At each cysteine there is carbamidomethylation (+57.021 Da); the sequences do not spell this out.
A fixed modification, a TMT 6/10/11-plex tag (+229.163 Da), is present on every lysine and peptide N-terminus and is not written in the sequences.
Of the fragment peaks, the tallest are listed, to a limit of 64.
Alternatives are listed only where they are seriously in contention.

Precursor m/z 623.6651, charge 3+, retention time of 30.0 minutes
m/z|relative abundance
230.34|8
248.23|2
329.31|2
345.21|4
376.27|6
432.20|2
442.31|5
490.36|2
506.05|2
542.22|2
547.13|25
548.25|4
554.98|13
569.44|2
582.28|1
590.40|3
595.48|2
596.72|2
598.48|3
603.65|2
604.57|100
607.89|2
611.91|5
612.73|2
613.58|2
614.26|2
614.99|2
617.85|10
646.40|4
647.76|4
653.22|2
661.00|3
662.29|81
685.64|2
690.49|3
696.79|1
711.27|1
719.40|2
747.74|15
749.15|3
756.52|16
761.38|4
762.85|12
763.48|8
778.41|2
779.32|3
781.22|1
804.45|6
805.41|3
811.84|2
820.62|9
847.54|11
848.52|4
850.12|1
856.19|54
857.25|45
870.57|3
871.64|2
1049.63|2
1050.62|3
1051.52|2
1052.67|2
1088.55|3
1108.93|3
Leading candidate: no peptide assigned
Neutral mass: 1867.973 Da

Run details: The sample was obtained from Homo sapiens. Sample details: material: cell line lysate. Digest: trypsin. Instrument = Orbitrap Fusion; fragmentation = CID. Fragment masses are of low resolution, good to about 0.5 m/z.